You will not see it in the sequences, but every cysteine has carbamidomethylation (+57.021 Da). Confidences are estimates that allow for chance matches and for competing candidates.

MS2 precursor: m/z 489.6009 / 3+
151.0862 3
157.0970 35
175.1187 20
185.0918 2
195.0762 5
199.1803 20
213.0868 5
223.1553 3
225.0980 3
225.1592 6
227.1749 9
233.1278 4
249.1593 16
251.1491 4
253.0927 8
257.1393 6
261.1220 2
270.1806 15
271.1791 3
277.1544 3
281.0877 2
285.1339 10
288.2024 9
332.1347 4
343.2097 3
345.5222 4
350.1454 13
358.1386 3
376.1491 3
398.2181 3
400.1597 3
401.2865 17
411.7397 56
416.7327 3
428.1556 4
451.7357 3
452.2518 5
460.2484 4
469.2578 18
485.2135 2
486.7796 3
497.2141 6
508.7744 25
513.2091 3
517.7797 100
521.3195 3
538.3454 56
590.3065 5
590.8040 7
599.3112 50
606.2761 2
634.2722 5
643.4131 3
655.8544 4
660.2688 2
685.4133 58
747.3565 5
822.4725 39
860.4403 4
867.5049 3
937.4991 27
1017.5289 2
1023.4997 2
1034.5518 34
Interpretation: (+43.01)-LLYPDHFHLLR (0.99)
Modifications: carbamylation on the N-terminus; Theoretical neutral mass: 1465.7830 Da; Source protein: Serine/threonine-protein phosphatase 5 (PPP5C, P53041); Position in protein: 291-301; Neutral mass: 1465.781 Da; Residues the ladder does not order: none
Annotated peaks:
151.0862 3 n/a
157.0970 35 b1
175.1187 20 y1
185.0918 2 int(PD-CO)
195.0762 5 n/a
199.1803 20 int(LL-CO)
213.0868 5 int(PD)
223.1553 3 int(HL-CO)
225.0980 3 int(DH-CO)
225.1592 6 n/a
227.1749 9 int(LL)
233.1278 4 int(YP-CO)
249.1593 16 int(LY-CO)
251.1491 4 int(HL)
253.0927 8 int(DH)
257.1393 6 int(HF-CO)
261.1220 2 int(YP)
270.1806 15 b2
271.1791 3 y2-NH3
277.1544 3 int(LY)
281.0877 2 n/a
285.1339 10 int(HF)
288.2024 9 y2
332.1347 4 n/a
343.2097 3 y5++
345.5222 4 y8+++
350.1454 13 int(PDH)
358.1386 3 n/a
376.1491 3 int(YPD)
398.2181 3 int(FHL)
400.1597 3 int(DHF)
401.2865 17 y3
411.7397 56 y6++
416.7327 3 n/a
428.1556 4 n/a
451.7357 3 n/a
452.2518 5 n/a
460.2484 4 y7-H2O++
469.2578 18 y7++
485.2135 2 n/a
486.7796 3 n/a
497.2141 6 int(PDHF)
508.7744 25 y8-H2O++
513.2091 3 int(YPDH)
517.7797 100 y8++
521.3195 3 y4-NH3
538.3454 56 y4
590.3065 5 n/a
590.8040 7 y9-NH3++
599.3112 50 y9++
606.2761 2 n/a
634.2722 5 int(PDHFH)
643.4131 3 n/a
655.8544 4 y10++
660.2688 2 n/a
685.4133 58 y5
747.3565 5 int(PDHFHL)
822.4725 39 y6
860.4403 4 n/a
867.5049 3 n/a
937.4991 27 y7
1017.5289 2 y8-NH3
1023.4997 2 n/a
1034.5518 34 y8

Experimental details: The biological source of the sample is Homo sapiens. Experimental condition: strain: NB4; material: cells; medium: RPMI-1640; method: label-free nanoLC-MS/MS, Q Exactive, Top10 HCD. For digestion, trypsin was used. The fragments were produced by HCD.